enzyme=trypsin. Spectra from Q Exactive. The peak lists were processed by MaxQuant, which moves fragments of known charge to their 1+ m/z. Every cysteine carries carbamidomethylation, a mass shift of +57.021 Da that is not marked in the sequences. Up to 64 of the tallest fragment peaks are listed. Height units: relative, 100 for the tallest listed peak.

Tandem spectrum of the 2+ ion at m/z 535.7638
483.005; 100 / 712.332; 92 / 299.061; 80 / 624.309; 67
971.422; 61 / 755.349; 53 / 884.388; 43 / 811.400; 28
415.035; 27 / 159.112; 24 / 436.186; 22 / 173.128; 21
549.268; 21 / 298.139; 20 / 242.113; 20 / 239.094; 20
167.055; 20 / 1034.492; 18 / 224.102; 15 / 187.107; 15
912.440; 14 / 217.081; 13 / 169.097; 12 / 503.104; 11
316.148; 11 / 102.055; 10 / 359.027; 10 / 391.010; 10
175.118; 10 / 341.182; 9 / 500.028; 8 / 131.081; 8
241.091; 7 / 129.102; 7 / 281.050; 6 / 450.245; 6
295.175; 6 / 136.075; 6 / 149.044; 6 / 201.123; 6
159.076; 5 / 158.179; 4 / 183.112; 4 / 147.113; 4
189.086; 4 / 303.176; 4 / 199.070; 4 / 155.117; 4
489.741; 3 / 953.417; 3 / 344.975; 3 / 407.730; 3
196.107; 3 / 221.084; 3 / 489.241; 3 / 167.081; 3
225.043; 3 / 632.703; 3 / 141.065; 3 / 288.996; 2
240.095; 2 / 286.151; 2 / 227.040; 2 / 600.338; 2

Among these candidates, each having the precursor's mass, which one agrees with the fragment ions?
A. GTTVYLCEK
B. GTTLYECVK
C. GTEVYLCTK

Answer: A

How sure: firm, 99%
What each peak is: [(102.055, "immonium E"), (129.102, "y1-H2O+"), (131.081, "a2+"), (136.075, "immonium Y"), (141.065, "b2-H2O+"), (147.113, "y1+"), (159.076, "b2+"), (242.113, "b3-H2O+"), (341.182, "b4-H2O+"), (436.186, "y3+"), (549.268, "y4+"), (712.332, "y5+"), (811.400, "y6+"), (912.440, "y7+")]